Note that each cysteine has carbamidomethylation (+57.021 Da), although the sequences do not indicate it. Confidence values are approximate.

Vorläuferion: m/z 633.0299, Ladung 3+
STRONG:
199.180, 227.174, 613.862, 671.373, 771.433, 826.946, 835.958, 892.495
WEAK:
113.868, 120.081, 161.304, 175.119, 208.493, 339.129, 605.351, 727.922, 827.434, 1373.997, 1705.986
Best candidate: LLESLDQLELRVEALR 0.90
Theoretical neutral mass: 1896.0680 Da
Precursor error: -0.1 ppm
Intensity explained: 82%
Cleavages seen: 6 of 15
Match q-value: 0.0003
Neutral mass: 1896.068 Da
Order not fixed by the main ion series: L5-D6, Q7-L15
Marked peaks: {"y1": 175.119, "a2": 199.180, "b2": 227.174, "y10-NH3(2+)": 605.351, "y10(2+)": 613.862, "y12(2+)": 727.922, "y13(2+)": 771.433, "y14-H2O(2+)": 826.946, "y14-NH3(2+)": 827.434, "y14(2+)": 835.958, "y15(2+)": 892.495}

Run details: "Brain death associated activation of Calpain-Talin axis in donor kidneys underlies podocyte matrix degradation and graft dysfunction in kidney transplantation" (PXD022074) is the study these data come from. The biological material was derived from Homo sapiens. Sample conditions: run type: fraction series; material: kidney cortex biopsy, pooled; fraction: gel slice 20. For digestion, trypsin was used. The mass spectrometer used for acquisition was Q Exactive HF.